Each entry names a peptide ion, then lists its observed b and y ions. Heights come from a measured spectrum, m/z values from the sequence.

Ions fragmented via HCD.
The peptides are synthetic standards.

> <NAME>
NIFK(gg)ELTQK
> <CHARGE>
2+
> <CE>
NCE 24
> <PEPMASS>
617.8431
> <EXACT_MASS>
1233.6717
147.11 | 50 [y1]
228.13 | 200 [b2]
275.17 | 40 [y2]
375.20 | 60 [b3]
376.22 | 100 [y3]
489.30 | 40 [y4]
504.28 | 330 [y7^2+]
560.82 | 170 [y8^2+]
617.34 | 100 [b4]
618.35 | 1000 [y5]
746.38 | 20 [b5]
859.47 | 60 [b6]
860.48 | 180 [y6]
960.51 | 30 [b7]
1007.55 | 510 [y7]
1088.57 | 30 [b8]

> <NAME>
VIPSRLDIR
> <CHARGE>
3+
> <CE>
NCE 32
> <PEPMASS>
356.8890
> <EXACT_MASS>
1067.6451
175.12 | 290 [y1]
213.16 | 40 [b2]
288.20 | 1000 [y2]
380.23 | 70 [y6^2+]
403.23 | 40 [y3]
428.75 | 260 [y7^2+]
516.31 | 60 [y4]

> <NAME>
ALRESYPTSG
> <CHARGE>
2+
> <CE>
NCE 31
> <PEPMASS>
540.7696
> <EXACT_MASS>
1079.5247
163.07 | 390 [y2]
264.12 | 20 [y3]
341.23 | 20 [b3]
360.69 | 20 [b6^2+]
361.17 | 280 [y4]
409.21 | 100 [b7^2+]
459.74 | 60 [b8^2+]
470.27 | 20 [b4]
524.24 | 10 [y5]
557.30 | 70 [b5]
720.37 | 1000 [b6]
896.41 | 20 [y8]
918.47 | 330 [b8]

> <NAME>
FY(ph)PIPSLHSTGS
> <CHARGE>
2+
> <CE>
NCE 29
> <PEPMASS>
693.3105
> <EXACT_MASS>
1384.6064
391.11 | 1000 [b2]
393.19 | 40 [y8^2+]
488.16 | 50 [b3]
498.26 | 50 [y10^2+]
518.24 | 40 [b8^2+]
561.75 | 50 [b9^2+]
601.24 | 220 [b4]
612.28 | 10 [b10^2+]
619.78 | 40 [y11^2+]
688.33 | 10 [y7]
785.38 | 910 [y8]
898.46 | 50 [y9]
995.52 | 700 [y10]
1035.47 | 10 [b8]
1238.55 | 10 [y11]

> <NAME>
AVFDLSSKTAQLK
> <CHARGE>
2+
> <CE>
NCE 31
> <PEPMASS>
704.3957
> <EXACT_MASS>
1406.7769
147.11 | 212 [y1]
171.11 | 485 [b2]
260.20 | 182 [y2]
318.18 | 61 [b3]
388.26 | 61 [y3]
431.75 | 61 [y8^2+]
433.21 | 273 [b4]
459.29 | 91 [y4]
475.25 | 30 [b9^2+]
488.30 | 273 [y9^2+]
545.81 | 212 [y10^2+]
546.29 | 151 [b5]
560.34 | 182 [y5]
619.34 | 1000 [y11^2+]
668.88 | 121 [y12^2+]
688.44 | 121 [y6]
775.47 | 273 [y7]
862.50 | 697 [y8]
975.58 | 273 [y9]
1020.54 | 30 [b10]
1090.61 | 333 [y10]
1148.59 | 91 [b11]
1237.68 | 333 [y11]

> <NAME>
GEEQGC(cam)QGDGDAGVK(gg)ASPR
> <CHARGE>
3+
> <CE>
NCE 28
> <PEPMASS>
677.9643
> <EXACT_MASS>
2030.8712
175.12 | 30 [y1]
187.07 | 470 [b2]
272.17 | 190 [y2]
316.11 | 210 [b3]
336.69 | 220 [y5^2+]
359.20 | 290 [y3]
386.23 | 90 [y6^2+]
414.74 | 200 [y7^2+]
430.24 | 480 [y4]
444.17 | 120 [b4]
450.26 | 190 [y8^2+]
501.19 | 80 [b5]
507.77 | 30 [y9^2+]
536.28 | 140 [y10^2+]
593.79 | 80 [y11^2+]
622.30 | 480 [y12^2+]
661.22 | 50 [b6]
672.38 | 590 [y5]
686.33 | 250 [y13^2+]
766.35 | 230 [y14^2+]
771.45 | 110 [y6]
789.28 | 60 [b7]
794.86 | 1000 [y15^2+]
828.47 | 370 [y7]
846.30 | 10 [b8]
858.89 | 200 [y16^2+]
899.51 | 180 [y8]
923.41 | 140 [y17^2+]
961.33 | 30 [b9]
1014.53 | 50 [y9]
1018.35 | 10 [b10]
1071.55 | 130 [y10]
1133.38 | 40 [b11]
1204.42 | 20 [b12]
1243.60 | 140 [y12]
1261.44 | 30 [b13]
1360.51 | 10 [b14]
1371.66 | 20 [y13]

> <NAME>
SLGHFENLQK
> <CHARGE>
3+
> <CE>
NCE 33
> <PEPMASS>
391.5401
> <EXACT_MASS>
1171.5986
147.11 | 1000 [y1]
201.12 | 210 [b2]
258.14 | 700 [b3]
275.17 | 250 [y2]
388.26 | 160 [y3]
395.20 | 90 [b4]
449.72 | 160 [b8^2+]
458.24 | 310 [y7^2+]
486.75 | 290 [y8^2+]
502.30 | 200 [y4]
542.27 | 50 [b5]
543.29 | 80 [y9^2+]
631.34 | 300 [y5]
671.31 | 150 [b6]
778.41 | 750 [y6]
785.36 | 80 [b7]